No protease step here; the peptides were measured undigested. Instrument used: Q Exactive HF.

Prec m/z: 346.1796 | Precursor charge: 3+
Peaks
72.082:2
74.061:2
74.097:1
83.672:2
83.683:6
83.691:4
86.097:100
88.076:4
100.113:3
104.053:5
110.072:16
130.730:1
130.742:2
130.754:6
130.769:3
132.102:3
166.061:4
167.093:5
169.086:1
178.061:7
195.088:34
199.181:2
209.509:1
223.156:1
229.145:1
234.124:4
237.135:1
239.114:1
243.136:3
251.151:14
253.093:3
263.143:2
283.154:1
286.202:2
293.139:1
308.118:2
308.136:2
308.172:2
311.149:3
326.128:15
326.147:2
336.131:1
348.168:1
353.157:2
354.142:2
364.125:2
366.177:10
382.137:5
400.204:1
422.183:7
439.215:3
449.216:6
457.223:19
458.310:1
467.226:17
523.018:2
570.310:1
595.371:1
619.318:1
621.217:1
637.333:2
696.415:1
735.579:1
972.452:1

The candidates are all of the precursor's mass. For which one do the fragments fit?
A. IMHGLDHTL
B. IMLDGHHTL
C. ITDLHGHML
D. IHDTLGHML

IHDTLGHML, labeled D. Matched fragment ions of the b and y series: 2 for A, 1 for B, 5 for C and 9 for D.

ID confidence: very high
Fragment assignments: 132.102 [y1+] | 263.143 [y2+] | 400.204 [y3+] | 457.223 [y4+] | 570.310 [y5+] | 251.151 [b2+] | 366.177 [b3+] | 467.226 [b4+] | 637.333 [b6+] | 439.215 [y4-H2O+] | 348.168 [b3-H2O+] | 449.216 [b4-H2O+] | 619.318 [b6-H2O+] | 223.156 [a2+] | 167.093 [GH-CO internal] | 195.088 [GH internal] | 253.093 [HD internal] | 308.172 [LGH internal] | 326.128 [GHM internal] | 336.131 [HDT-H2O internal] | 354.142 [HDT internal] | 74.061 [immonium T] | 86.097 [immonium L/I] | 104.053 [immonium M] | 110.072 [immonium H]